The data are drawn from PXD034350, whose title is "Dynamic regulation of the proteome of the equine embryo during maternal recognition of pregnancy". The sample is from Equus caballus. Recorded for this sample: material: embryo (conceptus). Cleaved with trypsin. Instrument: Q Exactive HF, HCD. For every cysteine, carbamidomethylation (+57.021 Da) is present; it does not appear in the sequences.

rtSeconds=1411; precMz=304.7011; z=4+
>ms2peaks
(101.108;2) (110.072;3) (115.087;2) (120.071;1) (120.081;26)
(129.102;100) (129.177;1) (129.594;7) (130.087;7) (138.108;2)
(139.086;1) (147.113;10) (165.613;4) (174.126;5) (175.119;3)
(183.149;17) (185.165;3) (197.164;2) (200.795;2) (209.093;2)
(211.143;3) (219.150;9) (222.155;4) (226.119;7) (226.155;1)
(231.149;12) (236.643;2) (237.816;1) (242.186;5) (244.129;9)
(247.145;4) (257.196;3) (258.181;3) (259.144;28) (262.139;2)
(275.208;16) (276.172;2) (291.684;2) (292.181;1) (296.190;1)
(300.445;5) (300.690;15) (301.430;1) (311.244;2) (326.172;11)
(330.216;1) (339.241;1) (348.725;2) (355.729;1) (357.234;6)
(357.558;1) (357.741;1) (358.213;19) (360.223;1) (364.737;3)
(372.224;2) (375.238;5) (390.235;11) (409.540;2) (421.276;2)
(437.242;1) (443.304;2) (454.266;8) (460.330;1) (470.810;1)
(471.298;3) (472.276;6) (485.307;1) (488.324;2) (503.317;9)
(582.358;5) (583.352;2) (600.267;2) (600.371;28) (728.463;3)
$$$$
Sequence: KFVIKPIDKK, very high
Mods: none
Monoisotopic mass: 1214.7751 Da
Share of listed intensity explained: 80%
Backbone bonds with an ion: 8 of 9
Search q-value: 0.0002
Explained peaks:
- a1, 101.108
- Imm-F, 120.081
- y1-H2O, 129.102
- y2-NH3(2+), 129.594
- y1-NH3, 130.087
- y2(2+), 138.108
- y1, 147.113
- y5(3+), 200.795
- y7(4+), 211.143
- int. FV-CO, 219.150
- int. KP, 226.155
- int. IK, 242.186
- int. DK, 244.129
- int. FV, 247.145
- y2-H2O, 257.196
- y2-NH3, 258.181
- b2-NH3, 259.144
- y2, 275.208
- b2, 276.172
- y5-H2O(2+), 291.684
- y5-NH3(2+), 292.181
- precursor-NH3(4+), 300.445
- y5(2+), 300.690
- int. PID, 326.172
- int. IKP, 339.241
- b6-NH3(2+), 348.725
- y6-H2O(2+), 355.729
- b6(2+), 357.234
- b3-NH3, 358.213
- y6(2+), 364.737
- y3-H2O, 372.224
- b3, 375.238
- y3, 390.235
- y7(2+), 421.276
- int. KPID, 454.266
- a4, 460.330
- y8(2+), 470.810
- b8(2+), 471.298
- y4-H2O, 485.307
- b4, 488.324
- y4, 503.317
- y5-H2O, 582.358
- y5-NH3, 583.352
- y5, 600.371
- y6, 728.463